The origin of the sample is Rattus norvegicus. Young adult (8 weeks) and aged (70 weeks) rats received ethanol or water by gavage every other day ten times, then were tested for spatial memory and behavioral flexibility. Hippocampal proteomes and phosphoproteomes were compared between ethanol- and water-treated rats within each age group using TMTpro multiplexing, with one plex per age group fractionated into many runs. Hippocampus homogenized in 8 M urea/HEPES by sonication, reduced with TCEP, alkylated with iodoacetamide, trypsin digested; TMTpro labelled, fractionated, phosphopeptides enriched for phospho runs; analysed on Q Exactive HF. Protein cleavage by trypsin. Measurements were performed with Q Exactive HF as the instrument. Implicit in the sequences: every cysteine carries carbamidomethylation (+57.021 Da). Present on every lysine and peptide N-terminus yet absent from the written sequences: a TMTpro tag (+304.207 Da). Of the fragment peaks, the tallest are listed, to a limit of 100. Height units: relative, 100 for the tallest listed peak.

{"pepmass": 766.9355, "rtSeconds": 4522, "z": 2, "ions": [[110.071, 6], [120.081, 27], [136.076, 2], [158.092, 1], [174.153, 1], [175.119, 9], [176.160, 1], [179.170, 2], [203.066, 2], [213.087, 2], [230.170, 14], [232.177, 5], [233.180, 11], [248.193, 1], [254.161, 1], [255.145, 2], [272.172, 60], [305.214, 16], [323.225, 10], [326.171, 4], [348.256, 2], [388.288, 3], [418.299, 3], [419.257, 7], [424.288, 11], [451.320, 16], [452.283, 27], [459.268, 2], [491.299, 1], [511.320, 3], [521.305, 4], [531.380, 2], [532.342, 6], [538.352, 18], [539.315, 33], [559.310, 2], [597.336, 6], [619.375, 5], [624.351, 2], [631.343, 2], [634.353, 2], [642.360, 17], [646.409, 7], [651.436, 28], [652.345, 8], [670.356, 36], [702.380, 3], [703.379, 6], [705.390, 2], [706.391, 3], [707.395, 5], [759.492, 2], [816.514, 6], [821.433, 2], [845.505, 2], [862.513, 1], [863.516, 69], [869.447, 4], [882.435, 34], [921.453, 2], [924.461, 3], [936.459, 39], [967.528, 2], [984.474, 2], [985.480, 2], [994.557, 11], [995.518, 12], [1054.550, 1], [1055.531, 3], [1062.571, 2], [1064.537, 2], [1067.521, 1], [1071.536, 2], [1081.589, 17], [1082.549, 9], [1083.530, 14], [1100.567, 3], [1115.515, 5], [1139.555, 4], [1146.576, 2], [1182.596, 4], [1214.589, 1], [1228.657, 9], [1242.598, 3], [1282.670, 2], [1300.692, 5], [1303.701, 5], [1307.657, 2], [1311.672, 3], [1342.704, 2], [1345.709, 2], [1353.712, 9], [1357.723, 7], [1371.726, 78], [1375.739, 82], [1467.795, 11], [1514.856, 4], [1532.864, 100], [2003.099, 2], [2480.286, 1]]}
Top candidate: FSMPDLSK - 99%
Chemical formula: C57[13C]14H115N11[15N]4O19S
Precursor mass error: -0.1 ppm
Matched intensity: 49%
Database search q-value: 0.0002
Organism: Rattus norvegicus
Neutral mass: 1531.856 Da
Order not fixed by the main ion series: P4-D5
Fragment assignments:
y1: 451.320
y2: 538.352
y3: 651.436
y5: 863.516
y6: 994.557
y7: 1081.589
b1: 452.283
b2: 539.315
b3: 670.356
b5: 882.435
b6: 995.518
b7: 1082.549
y5-H2O: 845.505
b2-H2O: 521.305
b3-H2O: 652.345
b7-H2O: 1064.537
a1: 424.288
a2: 511.320
a3: 642.360
a6: 967.528
a7: 1054.550
parent: 1532.864
int. PDL: 326.171
imm(F): 120.081
cleaved tag: 305.214